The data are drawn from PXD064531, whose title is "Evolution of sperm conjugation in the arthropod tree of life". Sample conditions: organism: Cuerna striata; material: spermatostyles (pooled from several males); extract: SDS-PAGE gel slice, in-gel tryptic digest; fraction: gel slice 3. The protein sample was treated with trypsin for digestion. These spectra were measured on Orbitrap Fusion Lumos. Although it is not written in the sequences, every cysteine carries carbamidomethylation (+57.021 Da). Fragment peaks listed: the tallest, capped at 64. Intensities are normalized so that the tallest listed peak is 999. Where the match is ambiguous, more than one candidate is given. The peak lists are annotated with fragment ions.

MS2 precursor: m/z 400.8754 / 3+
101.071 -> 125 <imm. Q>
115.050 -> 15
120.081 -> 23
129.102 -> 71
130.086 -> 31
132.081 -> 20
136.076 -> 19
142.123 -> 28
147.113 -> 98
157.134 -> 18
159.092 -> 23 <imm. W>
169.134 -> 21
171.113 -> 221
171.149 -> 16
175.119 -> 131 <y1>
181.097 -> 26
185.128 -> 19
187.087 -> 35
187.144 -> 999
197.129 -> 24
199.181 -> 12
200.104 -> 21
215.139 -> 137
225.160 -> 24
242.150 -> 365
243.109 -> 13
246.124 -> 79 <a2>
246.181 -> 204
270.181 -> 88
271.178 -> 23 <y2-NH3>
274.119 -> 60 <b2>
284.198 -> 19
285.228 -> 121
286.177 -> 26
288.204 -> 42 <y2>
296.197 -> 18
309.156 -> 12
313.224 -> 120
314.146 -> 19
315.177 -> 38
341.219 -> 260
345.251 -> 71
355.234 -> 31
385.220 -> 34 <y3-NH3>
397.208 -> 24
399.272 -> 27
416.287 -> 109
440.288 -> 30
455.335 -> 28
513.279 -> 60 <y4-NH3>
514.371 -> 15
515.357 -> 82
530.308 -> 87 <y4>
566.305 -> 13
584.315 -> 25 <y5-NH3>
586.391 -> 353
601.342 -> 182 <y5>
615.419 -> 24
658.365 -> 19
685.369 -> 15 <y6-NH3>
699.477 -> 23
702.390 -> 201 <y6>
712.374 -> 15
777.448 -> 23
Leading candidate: SWQPTAQNIR - 0.99
Mods: none; Molecular formula: C52H81N17O16; Theoretical neutral mass: 1199.6047 Da; Intensity explained: 21%; Cleavages seen: 6 of 9; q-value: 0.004; Order taken from the database: S1-W2, Q3-P4, Q7-N8
Probable second peptide in the scan: TLAVAVVK [z=2] - y1 147.113, b2 215.139, y2 246.181, b3 286.177, y3 345.251, y4 416.287, y5 515.357, y6 586.391, y7 699.477